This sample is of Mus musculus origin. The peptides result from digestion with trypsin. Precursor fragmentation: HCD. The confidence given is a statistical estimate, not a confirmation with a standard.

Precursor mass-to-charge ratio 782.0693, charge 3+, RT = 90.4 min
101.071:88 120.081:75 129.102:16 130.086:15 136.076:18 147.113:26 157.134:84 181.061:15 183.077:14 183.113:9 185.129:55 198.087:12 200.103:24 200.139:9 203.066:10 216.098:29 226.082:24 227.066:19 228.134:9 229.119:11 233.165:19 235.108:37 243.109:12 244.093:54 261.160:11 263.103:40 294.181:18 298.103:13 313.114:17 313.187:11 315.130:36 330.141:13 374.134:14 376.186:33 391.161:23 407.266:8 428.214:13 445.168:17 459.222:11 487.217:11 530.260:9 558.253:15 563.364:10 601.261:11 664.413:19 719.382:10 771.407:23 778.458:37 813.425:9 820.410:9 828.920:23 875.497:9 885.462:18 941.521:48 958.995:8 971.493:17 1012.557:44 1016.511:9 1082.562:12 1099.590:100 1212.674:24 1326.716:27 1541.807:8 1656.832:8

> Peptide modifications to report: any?
No reportable modification.

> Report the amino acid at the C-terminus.
Lysine, written K.

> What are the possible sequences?
LAQDFLDSQNLSAYNTRLFK
Certainty: very high, 99%

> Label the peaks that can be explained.
101.071 = imm(Q), 120.081 = imm(F), 129.102 = y1-H2O, 130.086 = y1-NH3, 136.076 = imm(Y), 147.113 = y1, 157.134 = a2, 185.129 = b2, 198.087 = internal SQ-H2O, 200.103 = internal AQ, 200.139 = internal NL-CO, 203.066 = internal DS, 216.098 = internal SQ, 228.134 = internal NL, 229.119 = internal LD, 233.165 = internal FL-CO, 235.108 = internal AY, 243.109 = internal QN, 244.093 = internal QD, 261.160 = internal FL, 263.103 = internal DF, 294.181 = y2, 313.187 = b3, 315.130 = internal AQD, 330.141 = internal SQN, 376.186 = internal DFL, 391.161 = internal QDF, 407.266 = y3, 428.214 = b4, 445.168 = internal DSQN, 558.253 = b5-NH3, 563.364 = y4, 664.413 = y5, 719.382 = y12-NH3++, 771.407 = y13++, 778.458 = y6, 820.410 = y14-NH3++, 828.920 = y14++, 885.462 = y15++, 941.521 = y7, 958.995 = y16++, 1012.557 = y8, 1016.511 = y17++, 1082.562 = y9-NH3, 1099.590 = y9, 1212.674 = y10, 1326.716 = y11, 1541.807 = y13, 1656.832 = y14